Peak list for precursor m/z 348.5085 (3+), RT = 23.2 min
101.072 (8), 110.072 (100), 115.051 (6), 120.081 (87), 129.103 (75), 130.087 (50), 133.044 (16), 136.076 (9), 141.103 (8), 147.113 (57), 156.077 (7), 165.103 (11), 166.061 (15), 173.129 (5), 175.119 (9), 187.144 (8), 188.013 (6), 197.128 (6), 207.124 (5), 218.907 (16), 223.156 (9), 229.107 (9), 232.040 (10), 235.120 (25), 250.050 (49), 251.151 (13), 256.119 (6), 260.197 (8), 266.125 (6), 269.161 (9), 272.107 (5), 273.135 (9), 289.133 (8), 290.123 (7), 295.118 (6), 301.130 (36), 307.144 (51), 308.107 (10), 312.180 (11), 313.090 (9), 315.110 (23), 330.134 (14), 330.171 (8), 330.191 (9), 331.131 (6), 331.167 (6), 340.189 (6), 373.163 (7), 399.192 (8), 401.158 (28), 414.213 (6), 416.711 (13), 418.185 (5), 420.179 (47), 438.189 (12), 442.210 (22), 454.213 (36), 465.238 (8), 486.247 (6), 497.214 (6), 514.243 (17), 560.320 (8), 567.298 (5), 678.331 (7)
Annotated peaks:
147.11  y1
307.14  y2
454.21  y3
567.30  y4
416.71  y6^2
465.24  y7^2
129.10  y1-H2O
130.09  y1-NH3
289.13  y2-H2O
678.33  y5-NH3
101.07  imm Q
110.07  imm H
120.08  imm F
133.04  imm C(cam)
What it could be:
#1 NPHQLFC(+57.02)K (confident)
Modifications: carbamidomethylation on C7; Backbone bonds with an ion: 6 of 7; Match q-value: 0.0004; Observed mass: 1042.504 Da

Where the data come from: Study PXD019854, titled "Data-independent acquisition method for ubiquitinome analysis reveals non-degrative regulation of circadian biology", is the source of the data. The sample comes from Homo sapiens. Recorded for this sample: strain: U2OS; material: cells; treatment: MG132 (proteasome inhibitor); dose: 10 µM; time: 4 h; medium: DMEM with 10% fetal bovine serum; extract: diGly (K-ε-GG) antibody enrichment; fraction: pool P2. Enzyme used for proteolysis: trypsin. Fragmentation was carried out by HCD, with Q Exactive as the instrument.